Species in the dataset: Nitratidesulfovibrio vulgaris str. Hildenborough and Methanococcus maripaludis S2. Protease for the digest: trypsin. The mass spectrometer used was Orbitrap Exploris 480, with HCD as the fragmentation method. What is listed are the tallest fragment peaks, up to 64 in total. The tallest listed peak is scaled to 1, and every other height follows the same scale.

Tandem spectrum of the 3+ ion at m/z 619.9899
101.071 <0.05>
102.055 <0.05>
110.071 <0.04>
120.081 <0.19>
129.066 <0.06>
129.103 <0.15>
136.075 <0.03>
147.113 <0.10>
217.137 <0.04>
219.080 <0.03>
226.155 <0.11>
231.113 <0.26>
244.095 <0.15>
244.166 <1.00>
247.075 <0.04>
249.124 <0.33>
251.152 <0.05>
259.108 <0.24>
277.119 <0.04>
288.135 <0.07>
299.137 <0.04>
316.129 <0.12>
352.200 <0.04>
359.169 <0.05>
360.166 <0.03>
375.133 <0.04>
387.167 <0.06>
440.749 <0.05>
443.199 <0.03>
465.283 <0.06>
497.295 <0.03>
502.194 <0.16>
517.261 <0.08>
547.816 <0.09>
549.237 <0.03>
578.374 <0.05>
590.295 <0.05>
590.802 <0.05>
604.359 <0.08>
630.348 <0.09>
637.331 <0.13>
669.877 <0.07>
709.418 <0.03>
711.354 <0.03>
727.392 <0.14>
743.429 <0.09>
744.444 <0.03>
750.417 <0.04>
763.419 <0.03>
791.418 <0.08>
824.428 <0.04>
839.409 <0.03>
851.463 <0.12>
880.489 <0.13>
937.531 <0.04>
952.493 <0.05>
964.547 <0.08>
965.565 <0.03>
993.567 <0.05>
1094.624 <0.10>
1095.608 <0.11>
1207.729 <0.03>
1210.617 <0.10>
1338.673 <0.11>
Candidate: EFGADMITLHLIGTDPK, probability 0.99
Monoisotopic mass: 1856.9342 Da; Mass error: +7.3 ppm; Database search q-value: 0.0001; Protein: Acetyl-CoA decarbonylase/synthase complex subunit delta (cdhD, Q6LYL0)
Identified fragments: 147.113 (y(1)), 244.166 (y(2)), 517.261 (y(5)), 630.348 (y(6)), 743.429 (y(7)), 880.489 (y(8)), 440.749 (y(8)++), 993.567 (y(9)), 497.295 (y(9)++), 1094.624 (y(10)), 547.816 (y(10)++), 604.359 (y(11)++), 669.877 (y(12)++), 727.392 (y(13)++), 791.418 (y(15)++), 277.119 (b(2)), 129.103 (y(1)-H2O), 226.155 (y(2)-H2O), 259.108 (b(2)-H2O), 316.129 (b(3)-H2O), 387.167 (b(4)-H2O), 502.194 (b(5)-H2O), 102.055 (a(1)), 249.124 (a(2)), 101.071 (internal GA-CO), 129.066 (internal GA), 219.080 (internal DM-CO), 244.095 (internal GAD), 247.075 (internal DM), 251.152 (internal LH), 352.200 (internal TLH), 375.133 (internal GADM), 465.283 (internal ITLH), 110.071 (immonium H), 120.081 (immonium F)